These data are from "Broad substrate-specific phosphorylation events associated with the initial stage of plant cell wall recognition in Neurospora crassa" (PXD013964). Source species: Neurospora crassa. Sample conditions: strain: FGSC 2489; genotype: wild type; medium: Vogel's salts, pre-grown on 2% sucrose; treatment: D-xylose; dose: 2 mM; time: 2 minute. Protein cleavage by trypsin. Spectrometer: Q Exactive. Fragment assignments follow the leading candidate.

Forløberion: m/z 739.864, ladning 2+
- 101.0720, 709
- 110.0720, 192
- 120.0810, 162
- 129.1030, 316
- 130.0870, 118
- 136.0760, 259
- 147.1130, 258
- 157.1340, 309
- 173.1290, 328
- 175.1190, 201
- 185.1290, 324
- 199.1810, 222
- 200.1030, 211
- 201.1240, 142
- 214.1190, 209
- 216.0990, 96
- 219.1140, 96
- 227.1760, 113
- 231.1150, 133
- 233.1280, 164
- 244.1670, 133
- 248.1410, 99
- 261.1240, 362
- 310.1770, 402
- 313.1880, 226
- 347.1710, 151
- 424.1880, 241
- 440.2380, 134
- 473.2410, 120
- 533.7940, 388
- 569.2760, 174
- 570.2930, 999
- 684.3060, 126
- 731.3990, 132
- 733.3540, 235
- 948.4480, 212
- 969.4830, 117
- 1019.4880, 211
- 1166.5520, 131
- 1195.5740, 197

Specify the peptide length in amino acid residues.
12 amino acid residues.

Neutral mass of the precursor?
With 1.00728 as the proton mass, (m/z − 1.00728) × 2 = 1477.713 Da.

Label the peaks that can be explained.
147.1130 y1, 310.1770 y2, 473.2410 y3, 570.2930 y4, 733.3540 y5, 948.4480 y7, 1019.4880 y8, 1166.5520 y9, 185.1290 b2, 313.1880 b3, 129.1030 y1-H2O, 130.0870 y1-NH3, 157.1340 a2, 200.1030 int. AQ, 216.0990 int. SQ, 219.1140 int. FA, 233.1280 int. YP-CO, 261.1240 int. YP, 347.1710 int. AQF, 424.1880 int. YPY, 101.0720 imm(Q), 120.0810 imm(F), 136.0760 imm(Y)

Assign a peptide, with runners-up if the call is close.
LAQFASQYPYYK
Confidence: probable
Other candidates: none found

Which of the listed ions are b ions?
b2 and b3.

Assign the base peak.
You are looking at y4 at m/z 570.2930, which corresponds to the last 4 residues (PYYK), charge 1+.

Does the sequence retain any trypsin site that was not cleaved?
Missed cleavages: none.

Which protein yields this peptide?
Recombination hotspot-binding protein (tsn, Q1K6Z0), residues 78 to 89.